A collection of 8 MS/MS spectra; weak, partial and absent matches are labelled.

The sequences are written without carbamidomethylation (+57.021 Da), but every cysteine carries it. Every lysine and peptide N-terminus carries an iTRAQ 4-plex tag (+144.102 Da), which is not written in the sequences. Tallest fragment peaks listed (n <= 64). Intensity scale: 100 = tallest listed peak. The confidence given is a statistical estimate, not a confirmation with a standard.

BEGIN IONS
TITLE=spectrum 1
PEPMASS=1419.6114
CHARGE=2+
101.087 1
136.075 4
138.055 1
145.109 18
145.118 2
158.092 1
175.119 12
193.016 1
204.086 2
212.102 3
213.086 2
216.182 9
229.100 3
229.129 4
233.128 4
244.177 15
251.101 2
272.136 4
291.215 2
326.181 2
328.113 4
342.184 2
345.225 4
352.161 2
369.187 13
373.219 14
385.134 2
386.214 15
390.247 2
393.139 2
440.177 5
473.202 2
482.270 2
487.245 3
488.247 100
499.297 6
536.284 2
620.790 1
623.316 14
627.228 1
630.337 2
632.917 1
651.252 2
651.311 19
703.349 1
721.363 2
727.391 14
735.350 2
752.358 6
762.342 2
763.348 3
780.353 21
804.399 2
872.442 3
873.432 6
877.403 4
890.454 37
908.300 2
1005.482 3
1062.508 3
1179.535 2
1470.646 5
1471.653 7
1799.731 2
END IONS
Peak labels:
- y1+, 175.119
- y3+, 386.214
- y4+, 499.297
- y5+, 630.337
- y6+, 727.391
- y7+, 890.454
- y8+, 1005.482
- y9+, 1062.508
- y13+, 1470.646
- b1+, 244.177
- b2+, 373.219
- b3+, 488.247
- b4+, 651.311
- b5+, 780.353
- b6+, 877.403
- y1-NH3+, 158.092
- y2-NH3+, 272.136
- y3-NH3+, 369.187
- y4-NH3+, 482.270
- y7-NH3+, 873.432
- b5-H2O+, 762.342
- a1+, 216.182
- a2+, 345.225
- a4+, 623.316
- a5+, 752.358
- internal PN, 212.102
- internal PD, 213.086
- internal PM, 229.100
- internal PDD, 328.113
- internal PML, 342.184
- internal PDDG, 385.134
- internal GYGD, 393.139
- internal PYPD, 473.202
- Y immonium, 136.075
- cleaved tag, 145.109
- b5-H2O+ M+1, 763.348
- y13+ M+1, 1471.653
Sequence: VEDYEPYPDDGMGYGDYPMLPNR picked at isotope +1
Conf.: near certain

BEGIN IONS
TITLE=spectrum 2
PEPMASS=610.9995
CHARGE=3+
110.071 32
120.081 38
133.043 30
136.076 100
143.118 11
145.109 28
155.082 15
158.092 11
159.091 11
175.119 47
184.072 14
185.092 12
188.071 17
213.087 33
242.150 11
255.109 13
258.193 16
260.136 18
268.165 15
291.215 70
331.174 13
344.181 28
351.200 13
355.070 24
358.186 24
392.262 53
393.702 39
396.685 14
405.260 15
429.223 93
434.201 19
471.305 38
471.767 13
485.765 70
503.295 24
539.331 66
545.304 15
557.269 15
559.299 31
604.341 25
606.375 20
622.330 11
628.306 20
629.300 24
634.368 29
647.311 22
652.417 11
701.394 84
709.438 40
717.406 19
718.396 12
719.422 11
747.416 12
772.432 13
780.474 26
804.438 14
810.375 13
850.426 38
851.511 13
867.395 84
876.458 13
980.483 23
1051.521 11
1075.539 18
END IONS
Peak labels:
- y1+, 291.215
- y2+, 392.262
- y3+, 539.331
- y4+, 652.417
- y5+, 709.438
- y6+, 780.474
- y7+, 851.511
- b2+, 331.174
- b5+, 647.311
- b6+, 810.375
- b7+, 867.395
- b8+, 980.483
- b9+, 1051.521
- y11-H2O++, 634.368
- b5-H2O+, 629.300
- internal GLA, 242.150
- F immonium, 120.081
- Y immonium, 136.076
- cleaved tag, 145.109
Sequence: AN[Deamidated]NTTYGLAAGLFTK
Conf.: very likely

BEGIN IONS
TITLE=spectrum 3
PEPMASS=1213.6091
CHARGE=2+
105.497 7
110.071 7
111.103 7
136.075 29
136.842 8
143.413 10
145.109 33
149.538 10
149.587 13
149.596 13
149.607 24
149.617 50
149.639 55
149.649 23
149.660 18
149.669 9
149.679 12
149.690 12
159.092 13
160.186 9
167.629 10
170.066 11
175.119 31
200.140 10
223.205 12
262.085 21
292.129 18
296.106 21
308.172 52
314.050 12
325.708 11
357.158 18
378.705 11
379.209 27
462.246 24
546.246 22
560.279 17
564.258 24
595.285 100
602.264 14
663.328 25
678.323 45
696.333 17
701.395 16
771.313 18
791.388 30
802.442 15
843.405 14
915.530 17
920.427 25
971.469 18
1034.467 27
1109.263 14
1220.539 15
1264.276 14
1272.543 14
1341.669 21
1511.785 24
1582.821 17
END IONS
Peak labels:
- y1+, 175.119
- y6+, 701.395
- y7+, 802.442
- y8+, 915.530
- b1+, 308.172
- b2+, 379.209
- b4+, 595.285
- b5+, 696.333
- b6+, 843.405
- b8+, 971.469
- b3-H2O+, 462.246
- b5-H2O+, 678.323
- H immonium, 110.071
- Y immonium, 136.075
- cleaved tag, 145.109
Sequence: YATDTFAGLCHQLTNALVER picked at isotope +2
Conf.: toss-up
Competing matches: YATDTFAGLCHQ[Deamidated]LTNALVER picked at isotope +1 - toss-up
Deamidation and a 13C precursor both add about 1 Da.

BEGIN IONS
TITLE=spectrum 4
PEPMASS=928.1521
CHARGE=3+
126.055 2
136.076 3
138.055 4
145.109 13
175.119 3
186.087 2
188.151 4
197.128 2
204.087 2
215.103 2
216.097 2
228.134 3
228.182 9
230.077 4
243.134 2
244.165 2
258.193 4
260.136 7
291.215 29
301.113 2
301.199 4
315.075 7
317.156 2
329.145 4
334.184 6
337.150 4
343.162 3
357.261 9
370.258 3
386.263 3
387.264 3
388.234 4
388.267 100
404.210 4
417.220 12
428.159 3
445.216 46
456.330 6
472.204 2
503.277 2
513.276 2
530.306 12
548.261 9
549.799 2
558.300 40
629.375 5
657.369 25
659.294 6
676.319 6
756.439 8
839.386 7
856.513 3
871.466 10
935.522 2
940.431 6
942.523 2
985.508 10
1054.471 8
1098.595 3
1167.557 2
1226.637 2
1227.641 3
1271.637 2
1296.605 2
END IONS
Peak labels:
- y1+, 291.215
- y2+, 388.267
- y5+, 935.522
- y7+, 1226.637
- b1+, 260.136
- b2+, 317.156
- b3+, 445.216
- b4+, 558.300
- b5+, 657.369
- b6+, 756.439
- b7+, 871.466
- b8+, 985.508
- b9+, 1098.595
- b10+, 1227.641
- y2-H2O+, 370.258
- a3+, 417.220
- a4+, 530.306
- a5+, 629.375
- internal GQ, 186.087
- internal VD, 215.103
- internal NT, 216.097
- internal NL, 228.134
- internal DN, 230.077
- internal LE, 243.134
- internal VDN, 329.145
- internal DNL, 343.162
- internal KD, 388.234
- internal DNLE, 472.204
- internal CKD, 548.261
- internal QCKD, 676.319
- Y immonium, 136.076
- cleaved tag, 145.109
Sequence: N[Deamidated]GQLVVDNLEINTYQCKDPK picked at isotope +1
Conf.: toss-up

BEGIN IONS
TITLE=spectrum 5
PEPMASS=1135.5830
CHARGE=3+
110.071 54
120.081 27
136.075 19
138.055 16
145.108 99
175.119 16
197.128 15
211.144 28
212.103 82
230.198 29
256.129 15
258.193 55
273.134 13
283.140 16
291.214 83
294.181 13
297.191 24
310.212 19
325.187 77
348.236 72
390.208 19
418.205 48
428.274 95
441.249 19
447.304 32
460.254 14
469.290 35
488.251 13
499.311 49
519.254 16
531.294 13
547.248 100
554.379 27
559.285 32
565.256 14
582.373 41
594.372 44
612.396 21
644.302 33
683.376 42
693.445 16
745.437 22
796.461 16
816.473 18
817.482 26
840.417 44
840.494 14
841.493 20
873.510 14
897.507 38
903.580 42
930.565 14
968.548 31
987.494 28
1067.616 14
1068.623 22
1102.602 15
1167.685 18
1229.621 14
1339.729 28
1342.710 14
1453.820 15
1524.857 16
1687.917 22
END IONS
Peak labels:
- y1+, 291.214
- y2+, 348.236
- y3+, 447.304
- y4+, 594.372
- y5+, 693.445
- y7+, 903.580
- b3+, 418.205
- b4+, 547.248
- b5+, 644.302
- b7+, 840.417
- b8+, 987.494
- b10+, 1229.621
- b11+, 1342.710
- a3+, 390.208
- a4+, 519.254
- internal PPV, 294.181
- internal PLV, 310.212
- internal PPVF, 441.249
- internal PPVFLE, 683.376
- H immonium, 110.071
- F immonium, 120.081
- Y immonium, 136.075
- cleaved tag, 145.108
Sequence: GSEEPPVFLEIHYMGSPN[Deamidated]ATEAPLVFVGK
Conf.: toss-up
Competing matches: GSEEPPVFLEIHYMGSPNATEAPLVFVGK picked at isotope +1 - long shot
Deamidation and a 13C precursor both add about 1 Da.

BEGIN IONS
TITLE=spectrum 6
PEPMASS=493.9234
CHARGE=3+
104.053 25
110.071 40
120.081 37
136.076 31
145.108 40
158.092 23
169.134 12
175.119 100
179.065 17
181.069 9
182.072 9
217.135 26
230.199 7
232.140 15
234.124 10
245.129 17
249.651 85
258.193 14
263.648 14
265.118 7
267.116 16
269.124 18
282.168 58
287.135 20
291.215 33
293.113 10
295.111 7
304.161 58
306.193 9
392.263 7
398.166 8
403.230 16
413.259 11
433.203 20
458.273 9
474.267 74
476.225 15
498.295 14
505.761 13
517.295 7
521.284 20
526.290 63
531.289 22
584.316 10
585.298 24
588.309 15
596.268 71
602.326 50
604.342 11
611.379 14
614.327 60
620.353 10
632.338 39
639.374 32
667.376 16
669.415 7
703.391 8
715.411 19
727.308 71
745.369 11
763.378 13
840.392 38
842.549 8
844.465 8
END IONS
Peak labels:
- y1+, 175.119
- y2+, 304.161
- y3+, 433.203
- y4+, 596.268
- y5+, 727.308
- y6+, 840.392
- b1+, 282.168
- b3+, 526.290
- b3++, 263.648
- b4+, 639.374
- b8++, 588.309
- y1-NH3+, 158.092
- y2-NH3+, 287.135
- a3+, 498.295
- a4+, 611.379
- internal PF-CO, 217.135
- internal PF, 245.129
- internal YE-CO, 265.118
- internal MY-CO, 267.116
- internal YE, 293.113
- internal MY, 295.111
- M immonium, 104.053
- H immonium, 110.071
- F immonium, 120.081
- Y immonium, 136.076
- cleaved tag, 145.108
Sequence: HPFILMYEER picked at isotope +1
Conf.: near certain

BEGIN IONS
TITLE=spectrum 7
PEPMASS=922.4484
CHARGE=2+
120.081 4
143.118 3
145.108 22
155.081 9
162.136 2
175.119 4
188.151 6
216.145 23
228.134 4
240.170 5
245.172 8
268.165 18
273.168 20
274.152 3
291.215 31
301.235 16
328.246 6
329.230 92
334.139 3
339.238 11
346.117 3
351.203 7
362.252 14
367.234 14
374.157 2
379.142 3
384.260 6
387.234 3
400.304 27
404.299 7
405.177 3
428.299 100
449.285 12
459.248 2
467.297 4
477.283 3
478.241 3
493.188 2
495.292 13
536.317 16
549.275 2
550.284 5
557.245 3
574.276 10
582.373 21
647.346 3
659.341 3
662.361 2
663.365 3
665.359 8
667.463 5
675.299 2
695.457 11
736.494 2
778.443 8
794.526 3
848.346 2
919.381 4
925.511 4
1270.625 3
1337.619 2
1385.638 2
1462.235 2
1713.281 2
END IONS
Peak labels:
- y1+, 291.215
- y2+, 362.252
- y3+, 449.285
- y4+, 536.317
- y5+, 665.359
- y6+, 778.443
- y7+, 925.511
- y10+, 1270.625
- y11+, 1385.638
- b1+, 273.168
- b2+, 459.248
- b3+, 574.276
- b5+, 848.346
- b6+, 919.381
- y5-H2O+, 647.346
- b3-NH3+, 557.245
- a1+, 245.172
- internal NCA, 346.117
- internal CAF, 379.142
- internal NCAF, 493.188
- F immonium, 120.081
- cleaved tag, 145.108
Sequence: QWN[Deamidated]NCAFLESSAK
Conf.: near certain

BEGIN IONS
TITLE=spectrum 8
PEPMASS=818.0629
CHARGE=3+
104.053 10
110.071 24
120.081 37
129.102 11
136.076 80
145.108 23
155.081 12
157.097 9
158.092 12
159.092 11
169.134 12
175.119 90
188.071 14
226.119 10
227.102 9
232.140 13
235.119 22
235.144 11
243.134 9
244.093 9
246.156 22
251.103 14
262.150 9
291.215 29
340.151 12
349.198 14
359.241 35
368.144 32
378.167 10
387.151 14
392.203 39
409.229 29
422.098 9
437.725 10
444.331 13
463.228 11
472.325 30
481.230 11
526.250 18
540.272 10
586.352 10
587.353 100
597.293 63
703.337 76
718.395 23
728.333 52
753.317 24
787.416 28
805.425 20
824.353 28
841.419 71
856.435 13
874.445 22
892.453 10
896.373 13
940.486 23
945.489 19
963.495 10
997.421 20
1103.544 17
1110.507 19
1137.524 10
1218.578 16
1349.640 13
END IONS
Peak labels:
- y1+, 175.119
- y3+, 409.229
- y4+, 540.272
- y5+, 597.293
- y6+, 728.333
- y7+, 841.419
- y8+, 940.486
- y9+, 1103.544
- y10+, 1218.578
- b1+, 246.156
- b2+, 359.241
- b3+, 472.325
- b4+, 587.353
- b5+, 718.395
- b6+, 805.425
- b7+, 892.453
- b8+, 963.495
- b12+, 1349.640
- y1-NH3+, 158.092
- y3-NH3+, 392.203
- b6-H2O+, 787.416
- b7-H2O+, 874.445
- b8-H2O+, 945.489
- a3+, 444.331
- internal GV-CO, 129.102
- internal GV, 157.097
- internal PH, 235.119
- internal AN[Deamidated]G, 244.093
- internal VDY, 378.167
- internal N[Deamidated]GVD, 387.151
- M immonium, 104.053
- H immonium, 110.071
- Y immonium, 136.076
- cleaved tag, 145.108
Sequence: TIIDMSSAN[Deamidated]GVDYVIMGMPHR
Conf.: very likely

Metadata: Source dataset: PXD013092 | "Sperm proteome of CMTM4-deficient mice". Origin (species): Mus musculus. Experimental condition: material: sperm; itraq mix: Cmtm4 knockout and wild type. Digest: trypsin. Instrument used: Q Exactive.